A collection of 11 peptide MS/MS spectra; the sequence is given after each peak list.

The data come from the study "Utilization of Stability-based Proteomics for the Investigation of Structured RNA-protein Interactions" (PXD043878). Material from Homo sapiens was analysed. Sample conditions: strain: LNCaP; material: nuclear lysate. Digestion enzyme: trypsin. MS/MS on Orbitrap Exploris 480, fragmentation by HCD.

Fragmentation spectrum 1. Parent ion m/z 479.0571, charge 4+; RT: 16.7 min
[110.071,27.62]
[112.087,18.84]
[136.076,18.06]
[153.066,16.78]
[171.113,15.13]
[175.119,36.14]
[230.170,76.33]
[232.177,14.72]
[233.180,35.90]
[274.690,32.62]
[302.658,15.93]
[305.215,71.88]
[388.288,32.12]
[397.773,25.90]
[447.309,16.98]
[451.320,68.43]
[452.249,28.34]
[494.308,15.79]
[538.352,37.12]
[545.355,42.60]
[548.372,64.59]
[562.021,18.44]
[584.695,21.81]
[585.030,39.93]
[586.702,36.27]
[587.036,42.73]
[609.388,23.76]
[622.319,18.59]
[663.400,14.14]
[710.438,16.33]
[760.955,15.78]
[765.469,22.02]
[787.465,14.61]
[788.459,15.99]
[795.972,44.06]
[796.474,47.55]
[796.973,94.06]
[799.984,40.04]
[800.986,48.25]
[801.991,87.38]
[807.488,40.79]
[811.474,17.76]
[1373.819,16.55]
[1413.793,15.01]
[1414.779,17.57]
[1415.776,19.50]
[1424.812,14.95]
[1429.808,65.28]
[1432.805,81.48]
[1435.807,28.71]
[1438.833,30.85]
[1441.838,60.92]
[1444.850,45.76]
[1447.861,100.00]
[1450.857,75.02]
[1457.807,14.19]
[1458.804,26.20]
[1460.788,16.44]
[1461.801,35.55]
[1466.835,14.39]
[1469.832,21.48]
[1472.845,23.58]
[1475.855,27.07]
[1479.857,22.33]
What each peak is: 451.320 (y1), 538.352 (y2), 609.388 (y3), 710.438 (y4), 807.488 (y5), 397.773 (b2++), 447.309 (b3++), 545.355 (b5-NH3++), 112.087 (R-NH3 immonium), 305.215 (cleaved tag)
Candidates:
* [+304.2071]-GK[+304.2071]VGRPTASK[+304.2071] (0.90)
Error: -2.4 ppm
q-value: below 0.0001

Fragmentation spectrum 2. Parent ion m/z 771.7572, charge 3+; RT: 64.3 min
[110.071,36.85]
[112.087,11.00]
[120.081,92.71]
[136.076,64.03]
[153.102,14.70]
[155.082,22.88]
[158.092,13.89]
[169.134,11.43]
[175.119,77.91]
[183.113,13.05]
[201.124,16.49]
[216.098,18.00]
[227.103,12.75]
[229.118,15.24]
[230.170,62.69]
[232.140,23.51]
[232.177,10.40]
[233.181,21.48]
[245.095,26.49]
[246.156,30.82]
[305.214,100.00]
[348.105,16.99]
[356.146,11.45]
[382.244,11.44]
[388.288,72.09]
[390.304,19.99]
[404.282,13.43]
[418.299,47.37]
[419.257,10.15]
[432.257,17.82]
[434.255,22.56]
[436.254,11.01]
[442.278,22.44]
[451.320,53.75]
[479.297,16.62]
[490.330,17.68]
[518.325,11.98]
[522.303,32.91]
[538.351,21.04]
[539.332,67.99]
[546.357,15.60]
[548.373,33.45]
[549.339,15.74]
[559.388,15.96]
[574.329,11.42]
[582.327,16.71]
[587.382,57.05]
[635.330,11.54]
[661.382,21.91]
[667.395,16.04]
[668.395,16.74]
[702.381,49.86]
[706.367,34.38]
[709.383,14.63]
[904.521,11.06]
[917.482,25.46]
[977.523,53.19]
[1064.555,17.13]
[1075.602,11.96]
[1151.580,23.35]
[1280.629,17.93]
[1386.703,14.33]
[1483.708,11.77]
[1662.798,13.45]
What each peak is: 175.119 (y1), 246.156 (y2), 418.299 (b1), 546.357 (b2), 661.382 (b3), 904.521 (b10++), 158.092 (y1-NH3), 582.327 (y7-NH3++), 390.304 (a1), 112.087 (R-NH3 immonium), 305.214 (cleaved tag)
Candidates:
* [+304.2071]-IQDLETELEK[+304.2071]MEAR (0.90)
Error: -2.0 ppm
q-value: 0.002

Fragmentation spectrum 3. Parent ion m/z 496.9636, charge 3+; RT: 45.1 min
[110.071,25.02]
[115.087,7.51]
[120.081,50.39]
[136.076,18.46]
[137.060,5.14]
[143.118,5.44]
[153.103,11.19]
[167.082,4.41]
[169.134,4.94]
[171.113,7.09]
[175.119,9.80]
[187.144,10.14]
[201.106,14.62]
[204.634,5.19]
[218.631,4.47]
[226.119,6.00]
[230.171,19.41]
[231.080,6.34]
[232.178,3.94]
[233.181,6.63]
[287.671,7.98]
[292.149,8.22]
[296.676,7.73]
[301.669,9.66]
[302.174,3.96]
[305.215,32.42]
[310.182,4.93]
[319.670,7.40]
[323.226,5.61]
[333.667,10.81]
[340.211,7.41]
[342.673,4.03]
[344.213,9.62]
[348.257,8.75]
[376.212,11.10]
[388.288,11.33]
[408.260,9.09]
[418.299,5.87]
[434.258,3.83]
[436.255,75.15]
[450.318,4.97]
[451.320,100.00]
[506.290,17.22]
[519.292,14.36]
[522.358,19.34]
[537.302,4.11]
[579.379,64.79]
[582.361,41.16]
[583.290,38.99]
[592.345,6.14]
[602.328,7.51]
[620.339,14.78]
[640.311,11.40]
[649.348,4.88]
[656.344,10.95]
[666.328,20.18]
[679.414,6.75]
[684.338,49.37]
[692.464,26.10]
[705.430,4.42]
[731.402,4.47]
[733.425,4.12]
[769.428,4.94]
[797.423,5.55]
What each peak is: 451.320 (y1), 522.358 (y2), 579.379 (y3), 692.464 (y4), 436.255 (b1), 583.290 (b2), 684.338 (b3), 797.423 (b4), 519.292 (b2-CH4SO), 620.339 (b3-CH4SO), 666.328 (b3-H2O), 733.425 (b4-CH4SO), 408.260 (a1), 656.344 (a3), 769.428 (a4), 143.118 (int(LG-CO)), 171.113 (int(LG)), 305.215 (cleaved tag)
Candidates:
* [+304.2071]-MM[+15.9949]TILGAK[+304.2071] (0.99)
Error: -0.7 ppm
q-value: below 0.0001

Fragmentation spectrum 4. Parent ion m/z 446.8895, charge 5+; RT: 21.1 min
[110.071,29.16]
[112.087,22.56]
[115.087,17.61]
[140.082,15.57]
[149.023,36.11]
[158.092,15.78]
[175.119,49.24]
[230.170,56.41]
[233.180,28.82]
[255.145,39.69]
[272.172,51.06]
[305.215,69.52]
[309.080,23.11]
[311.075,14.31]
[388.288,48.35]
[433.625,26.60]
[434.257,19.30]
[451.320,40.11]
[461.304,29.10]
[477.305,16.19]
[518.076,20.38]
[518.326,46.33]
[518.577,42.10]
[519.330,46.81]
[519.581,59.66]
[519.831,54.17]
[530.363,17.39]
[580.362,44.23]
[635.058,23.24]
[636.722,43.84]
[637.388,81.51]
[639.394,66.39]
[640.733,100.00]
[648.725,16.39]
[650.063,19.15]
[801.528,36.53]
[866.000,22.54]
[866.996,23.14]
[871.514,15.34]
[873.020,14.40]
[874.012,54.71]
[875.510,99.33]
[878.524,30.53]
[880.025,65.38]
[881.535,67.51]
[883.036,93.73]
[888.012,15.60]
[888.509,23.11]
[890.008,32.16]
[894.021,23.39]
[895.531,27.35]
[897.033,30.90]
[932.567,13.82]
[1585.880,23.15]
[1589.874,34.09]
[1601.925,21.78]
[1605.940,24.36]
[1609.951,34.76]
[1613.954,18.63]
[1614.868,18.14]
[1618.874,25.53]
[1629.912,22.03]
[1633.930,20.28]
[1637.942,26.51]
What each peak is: 175.119 (y1), 272.172 (y2), 801.528 (y4), 932.567 (y5), 434.257 (b1), 433.625 (b3+++), 477.305 (b4+++), 158.092 (y1-NH3), 255.145 (y2-NH3), 112.087 (R-NH3 immonium), 305.215 (cleaved tag)
Candidates:
* [+304.2071]-EK[+304.2071]K[+304.2071]MPK[+304.2071]PR (0.90)
Error: -1.2 ppm
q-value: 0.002

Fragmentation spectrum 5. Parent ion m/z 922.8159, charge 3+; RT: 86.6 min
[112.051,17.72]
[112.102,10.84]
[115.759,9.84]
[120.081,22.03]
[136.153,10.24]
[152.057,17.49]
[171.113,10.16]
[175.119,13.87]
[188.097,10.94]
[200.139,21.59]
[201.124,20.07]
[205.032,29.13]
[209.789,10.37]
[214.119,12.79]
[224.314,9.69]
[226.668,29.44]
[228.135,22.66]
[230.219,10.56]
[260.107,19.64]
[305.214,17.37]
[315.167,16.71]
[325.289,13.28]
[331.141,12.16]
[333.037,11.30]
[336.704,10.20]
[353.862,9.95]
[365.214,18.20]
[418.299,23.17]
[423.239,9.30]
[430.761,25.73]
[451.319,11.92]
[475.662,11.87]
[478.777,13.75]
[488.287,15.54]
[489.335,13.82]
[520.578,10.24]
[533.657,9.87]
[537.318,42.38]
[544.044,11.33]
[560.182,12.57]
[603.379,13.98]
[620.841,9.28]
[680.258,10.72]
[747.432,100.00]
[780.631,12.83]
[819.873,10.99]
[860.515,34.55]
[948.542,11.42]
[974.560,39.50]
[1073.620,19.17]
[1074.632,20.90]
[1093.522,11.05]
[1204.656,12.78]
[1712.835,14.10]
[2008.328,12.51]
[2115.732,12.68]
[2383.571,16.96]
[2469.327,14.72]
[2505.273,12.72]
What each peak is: 418.299 (b1), 489.335 (b2), 603.379 (b3), 747.432 (b5), 860.515 (b6), 974.560 (b7), 1073.620 (b8), 1204.656 (b9), 315.167 (int(SIN)), 120.081 (F immonium), 305.214 (cleaved tag), 1074.632 (b8 iso1)
Candidates:
* [+304.2071]-LANSGINVMQVADLQSINISGNGF (0.90)
Error: -3.0 ppm
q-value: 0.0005

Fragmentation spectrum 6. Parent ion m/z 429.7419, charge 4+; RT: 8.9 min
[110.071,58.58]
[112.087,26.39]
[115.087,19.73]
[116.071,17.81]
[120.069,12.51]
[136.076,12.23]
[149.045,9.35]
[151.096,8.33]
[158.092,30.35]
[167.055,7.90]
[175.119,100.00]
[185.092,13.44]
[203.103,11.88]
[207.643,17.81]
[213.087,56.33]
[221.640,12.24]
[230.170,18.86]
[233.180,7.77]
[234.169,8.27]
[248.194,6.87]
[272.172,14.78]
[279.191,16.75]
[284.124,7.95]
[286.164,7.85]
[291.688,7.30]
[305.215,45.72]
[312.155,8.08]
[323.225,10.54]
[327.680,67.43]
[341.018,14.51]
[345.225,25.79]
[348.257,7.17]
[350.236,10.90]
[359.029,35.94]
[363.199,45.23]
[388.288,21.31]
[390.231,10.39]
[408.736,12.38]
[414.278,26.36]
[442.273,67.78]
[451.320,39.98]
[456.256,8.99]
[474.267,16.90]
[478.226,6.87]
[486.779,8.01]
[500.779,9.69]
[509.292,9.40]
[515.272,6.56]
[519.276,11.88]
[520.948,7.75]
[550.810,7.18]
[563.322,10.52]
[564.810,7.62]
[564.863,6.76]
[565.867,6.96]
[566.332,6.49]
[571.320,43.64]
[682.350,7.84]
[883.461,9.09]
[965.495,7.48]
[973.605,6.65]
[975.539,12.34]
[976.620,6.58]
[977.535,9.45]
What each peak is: 175.119 (y1), 345.225 (y3), 474.267 (y4), 571.320 (y5), 286.164 (y5++), 883.461 (y8), 509.292 (b6++), 158.092 (y1-NH3), 456.256 (y4-H2O), 682.350 (y6-NH3), 408.736 (b4-NH3++), 500.779 (b6-NH3++), 564.810 (b7-NH3++), 284.124 (int(PEG)), 112.087 (R-NH3 immonium), 305.215 (cleaved tag)
Candidates:
* [+304.2071]-SRERPSQPEGLR (0.99)
Error: -0.8 ppm
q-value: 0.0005

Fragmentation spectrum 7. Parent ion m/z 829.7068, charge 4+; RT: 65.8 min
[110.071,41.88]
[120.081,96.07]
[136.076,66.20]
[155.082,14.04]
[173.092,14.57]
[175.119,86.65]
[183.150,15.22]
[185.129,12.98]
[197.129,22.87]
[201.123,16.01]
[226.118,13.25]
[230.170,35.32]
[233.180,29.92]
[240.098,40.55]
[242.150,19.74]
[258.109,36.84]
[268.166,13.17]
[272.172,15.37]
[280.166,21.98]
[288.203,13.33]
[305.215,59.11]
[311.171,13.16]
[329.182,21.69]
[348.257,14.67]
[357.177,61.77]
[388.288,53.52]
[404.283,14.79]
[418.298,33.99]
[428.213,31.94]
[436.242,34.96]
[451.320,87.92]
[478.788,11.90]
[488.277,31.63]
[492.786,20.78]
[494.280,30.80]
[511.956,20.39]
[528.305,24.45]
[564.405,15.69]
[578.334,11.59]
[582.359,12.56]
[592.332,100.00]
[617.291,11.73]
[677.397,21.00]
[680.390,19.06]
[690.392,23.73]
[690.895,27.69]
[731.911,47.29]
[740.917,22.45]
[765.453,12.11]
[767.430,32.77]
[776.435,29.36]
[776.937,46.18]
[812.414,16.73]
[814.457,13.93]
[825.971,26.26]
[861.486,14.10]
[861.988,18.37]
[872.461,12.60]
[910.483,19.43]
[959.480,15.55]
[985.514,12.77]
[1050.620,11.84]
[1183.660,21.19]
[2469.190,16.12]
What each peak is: 680.390 (y3), 910.483 (y5), 677.397 (b3), 814.457 (b4), 436.242 (b5++), 492.786 (b6++), 528.305 (b7++), 1183.660 (b8), 592.332 (b8++), 690.392 (b10++), 740.917 (b11++), 776.435 (b12++), 825.971 (b13++), 861.486 (b14++), 731.911 (b11-H2O++), 767.430 (b12-H2O++), 242.150 (int(GIA)), 311.171 (int(SLQ-H2O)), 329.182 (int(SLQ)), 110.071 (H immonium), 305.215 (cleaved tag), 690.895 (b10++ iso1), 776.937 (b12++ iso1), 861.988 (b14++ iso1)
Candidates:
* [+304.2071]-MQLHGIAQPVTAVALATASLQTEK[+304.2071]DN (0.99)
Error: -5.2 ppm
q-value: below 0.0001

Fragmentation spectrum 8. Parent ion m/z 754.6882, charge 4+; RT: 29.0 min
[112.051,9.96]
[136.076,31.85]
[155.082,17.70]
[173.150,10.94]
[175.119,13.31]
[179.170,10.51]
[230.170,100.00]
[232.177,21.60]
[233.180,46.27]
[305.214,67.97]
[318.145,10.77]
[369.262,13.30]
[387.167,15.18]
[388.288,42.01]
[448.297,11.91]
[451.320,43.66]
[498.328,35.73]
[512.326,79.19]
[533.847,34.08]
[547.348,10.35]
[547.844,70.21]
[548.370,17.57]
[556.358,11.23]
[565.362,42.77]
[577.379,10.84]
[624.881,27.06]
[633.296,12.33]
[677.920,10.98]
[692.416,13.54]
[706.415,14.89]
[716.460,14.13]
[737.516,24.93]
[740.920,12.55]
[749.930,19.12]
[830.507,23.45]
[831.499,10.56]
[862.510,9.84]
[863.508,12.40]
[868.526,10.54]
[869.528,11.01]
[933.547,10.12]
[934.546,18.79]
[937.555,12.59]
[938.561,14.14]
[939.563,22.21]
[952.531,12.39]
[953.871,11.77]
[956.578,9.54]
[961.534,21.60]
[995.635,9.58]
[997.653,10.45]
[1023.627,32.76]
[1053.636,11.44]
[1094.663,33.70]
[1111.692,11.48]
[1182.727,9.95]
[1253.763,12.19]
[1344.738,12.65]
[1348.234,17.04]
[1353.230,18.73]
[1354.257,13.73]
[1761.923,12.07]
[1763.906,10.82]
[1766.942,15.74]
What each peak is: 451.320 (y1), 565.362 (y2), 556.358 (y4++), 677.920 (y7++), 961.534 (y12++), 737.516 (b1), 369.262 (b1++), 448.297 (b3++), 512.326 (b4++), 547.844 (b5++), 624.881 (b7++), 706.415 (b8++), 749.930 (b9++), 952.531 (y12-H2O++), 740.920 (b9-H2O++), 155.082 (int(PG)), 318.145 (int(PGY)), 136.076 (Y immonium), 305.214 (cleaved tag)
Candidates:
* [+304.2071]-K[+304.2071]TGQAPGYSYTAANK[+304.2071]NK[+304.2071] (0.99)
Error: -1.9 ppm
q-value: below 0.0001

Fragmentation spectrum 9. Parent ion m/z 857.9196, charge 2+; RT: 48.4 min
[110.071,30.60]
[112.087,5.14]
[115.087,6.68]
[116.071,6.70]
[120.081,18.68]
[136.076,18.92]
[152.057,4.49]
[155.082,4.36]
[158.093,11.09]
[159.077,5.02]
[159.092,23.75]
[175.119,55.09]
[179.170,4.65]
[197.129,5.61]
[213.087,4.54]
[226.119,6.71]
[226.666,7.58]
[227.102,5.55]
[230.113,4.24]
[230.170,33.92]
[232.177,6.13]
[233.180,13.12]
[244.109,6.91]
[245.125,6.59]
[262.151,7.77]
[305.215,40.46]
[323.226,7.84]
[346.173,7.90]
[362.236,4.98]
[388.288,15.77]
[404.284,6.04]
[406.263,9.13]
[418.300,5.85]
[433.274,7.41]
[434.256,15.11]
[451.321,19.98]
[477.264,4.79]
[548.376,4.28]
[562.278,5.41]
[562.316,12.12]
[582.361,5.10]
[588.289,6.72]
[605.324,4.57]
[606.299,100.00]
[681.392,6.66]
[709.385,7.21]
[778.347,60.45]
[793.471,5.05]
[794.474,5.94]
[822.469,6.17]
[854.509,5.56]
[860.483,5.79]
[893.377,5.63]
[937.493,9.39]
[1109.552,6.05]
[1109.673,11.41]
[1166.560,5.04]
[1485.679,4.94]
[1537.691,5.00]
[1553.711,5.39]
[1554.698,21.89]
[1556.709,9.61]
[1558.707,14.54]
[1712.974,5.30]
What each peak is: 175.119 (y1), 262.151 (y2), 606.299 (y5), 778.347 (y7), 893.377 (y8), 434.256 (b1), 562.316 (b2), 709.385 (b3), 822.469 (b4), 937.493 (b5), 1109.552 (b7), 1166.560 (b8), 158.093 (y1-NH3), 245.125 (y2-NH3), 346.173 (y3-NH3), 588.289 (y5-H2O), 406.263 (a1), 681.392 (a3), 794.474 (a4), 244.109 (int(GW)), 112.087 (R-NH3 immonium), 120.081 (F immonium), 159.092 (W immonium), 305.215 (cleaved tag)
Candidates:
* [+304.2071]-EQFLDGDGWTSR (0.99)
Error: -2.1 ppm
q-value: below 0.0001

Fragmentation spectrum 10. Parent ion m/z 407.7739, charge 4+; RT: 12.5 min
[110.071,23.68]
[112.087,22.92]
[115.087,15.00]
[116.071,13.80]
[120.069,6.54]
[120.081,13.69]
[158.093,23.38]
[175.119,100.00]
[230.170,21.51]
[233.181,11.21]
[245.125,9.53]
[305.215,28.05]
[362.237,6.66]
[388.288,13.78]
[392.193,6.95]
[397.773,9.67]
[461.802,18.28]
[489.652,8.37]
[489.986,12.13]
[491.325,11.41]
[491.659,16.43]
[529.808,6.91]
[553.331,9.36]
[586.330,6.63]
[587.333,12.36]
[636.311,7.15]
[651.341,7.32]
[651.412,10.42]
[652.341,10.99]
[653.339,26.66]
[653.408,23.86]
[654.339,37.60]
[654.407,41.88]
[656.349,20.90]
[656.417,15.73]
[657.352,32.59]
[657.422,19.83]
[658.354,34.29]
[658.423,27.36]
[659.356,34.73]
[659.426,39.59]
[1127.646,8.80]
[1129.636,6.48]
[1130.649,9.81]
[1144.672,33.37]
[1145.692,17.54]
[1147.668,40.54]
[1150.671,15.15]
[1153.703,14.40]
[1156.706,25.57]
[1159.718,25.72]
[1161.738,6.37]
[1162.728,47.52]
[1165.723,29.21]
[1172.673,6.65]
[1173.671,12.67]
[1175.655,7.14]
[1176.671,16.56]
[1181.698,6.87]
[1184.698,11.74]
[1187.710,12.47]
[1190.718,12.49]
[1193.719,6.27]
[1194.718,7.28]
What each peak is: 175.119 (y1), 362.237 (b1), 397.773 (b2++), 461.802 (b4++), 158.093 (y1-NH3), 112.087 (R-NH3 immonium), 305.215 (cleaved tag)
Candidates:
* [+304.2071]-GK[+304.2071]AGVK[+304.2071]R (0.90)
Error: -3.1 ppm
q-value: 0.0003

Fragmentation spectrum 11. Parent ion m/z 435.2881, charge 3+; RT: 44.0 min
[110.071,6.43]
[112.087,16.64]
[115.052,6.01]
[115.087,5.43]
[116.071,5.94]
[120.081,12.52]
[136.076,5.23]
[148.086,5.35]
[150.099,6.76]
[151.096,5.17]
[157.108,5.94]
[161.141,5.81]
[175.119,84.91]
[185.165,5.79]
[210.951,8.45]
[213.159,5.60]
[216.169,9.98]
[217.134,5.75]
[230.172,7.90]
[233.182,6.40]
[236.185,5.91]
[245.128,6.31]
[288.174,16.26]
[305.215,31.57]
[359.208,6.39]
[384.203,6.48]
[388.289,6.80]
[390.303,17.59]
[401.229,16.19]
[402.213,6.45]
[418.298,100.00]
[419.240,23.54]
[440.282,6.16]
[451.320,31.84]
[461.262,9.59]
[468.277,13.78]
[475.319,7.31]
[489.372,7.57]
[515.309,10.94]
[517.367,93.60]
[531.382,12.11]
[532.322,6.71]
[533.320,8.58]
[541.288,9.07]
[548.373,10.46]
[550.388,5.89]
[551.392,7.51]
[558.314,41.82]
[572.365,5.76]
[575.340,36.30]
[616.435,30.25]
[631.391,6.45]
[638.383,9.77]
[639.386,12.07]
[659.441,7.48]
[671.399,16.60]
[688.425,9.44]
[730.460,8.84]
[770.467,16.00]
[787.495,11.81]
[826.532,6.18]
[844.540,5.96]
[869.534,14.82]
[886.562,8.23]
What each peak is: 175.119 (y1), 575.340 (y4), 288.174 (y4++), 688.425 (y5), 787.495 (y6), 886.562 (y7), 418.298 (b1), 517.367 (b2), 616.435 (b3), 157.108 (y1-H2O), 461.262 (y3-NH3), 558.314 (y4-NH3), 671.399 (y5-NH3), 770.467 (y6-NH3), 869.534 (y7-NH3), 390.303 (a1), 489.372 (a2), 185.165 (int(VL-CO)), 213.159 (int(VL)), 217.134 (int(PF-CO)), 245.128 (int(PF)), 401.229 (int(PFR)), 112.087 (R-NH3 immonium), 120.081 (F immonium), 305.215 (cleaved tag)
Candidates:
* [+304.2071]-LVVLPFRR (0.99)
Error: -2.8 ppm
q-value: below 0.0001